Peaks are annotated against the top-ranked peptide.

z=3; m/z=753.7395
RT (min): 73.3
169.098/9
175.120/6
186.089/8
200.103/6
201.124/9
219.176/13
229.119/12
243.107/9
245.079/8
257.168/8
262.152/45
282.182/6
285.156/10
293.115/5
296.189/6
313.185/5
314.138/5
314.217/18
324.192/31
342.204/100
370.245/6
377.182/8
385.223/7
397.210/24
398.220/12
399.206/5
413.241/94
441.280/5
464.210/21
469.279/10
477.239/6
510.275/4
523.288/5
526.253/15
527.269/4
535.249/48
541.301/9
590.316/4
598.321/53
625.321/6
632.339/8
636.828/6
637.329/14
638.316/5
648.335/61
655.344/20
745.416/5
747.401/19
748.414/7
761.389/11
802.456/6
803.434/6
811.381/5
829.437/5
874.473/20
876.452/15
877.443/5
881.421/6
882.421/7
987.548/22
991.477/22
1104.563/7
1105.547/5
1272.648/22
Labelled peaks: y1 +R at 175.12, y2 +S at 262.15, y3 +D at 377.18, y4 +S at 464.21, y5 +A at 535.25, y6 +L at 648.34, y7 +V at 747.40, y8 +E at 876.45, y9 +D at 991.48, y10 +L at 1104.56, y12 +PA at 1272.65, y12^2+ at 636.83, b3 +AGG at 186.09, b4 +V at 285.16, b6 +LA at 469.28, b7 +Y at 632.34, b8 +E at 761.39, b9 +L at 874.47, b10 +L at 987.55, int LPA at 282.18, int EVL-H2O at 324.19, int EVL at 342.20, int PALD at 397.21, int EVLA at 413.24, int LAYE at 477.24, int PALDE at 526.25, int PALDEV at 625.32
Peptide candidates:
  AGGVLAYELLPALDEVLASDSR [99%]
Molecular formula: C100H163N25O34; Mass error: +7.6 ppm; Cleavages seen: 17 of 21; Protein's organism: Homo sapiens; Observed mass: 2258.197 Da; Residues the ladder does not order: A1-G3, L5-A6, P11-A12

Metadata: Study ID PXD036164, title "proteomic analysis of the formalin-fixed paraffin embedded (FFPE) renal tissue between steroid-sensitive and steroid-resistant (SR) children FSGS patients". The sample originates from Homo sapiens. Sample conditions: material: kidney biopsy, formalin-fixed paraffin-embedded; clinical group: focal segmental glomerulosclerosis (children). Protease used: trypsin. Instrument: Q Exactive HF (fragmentation by HCD).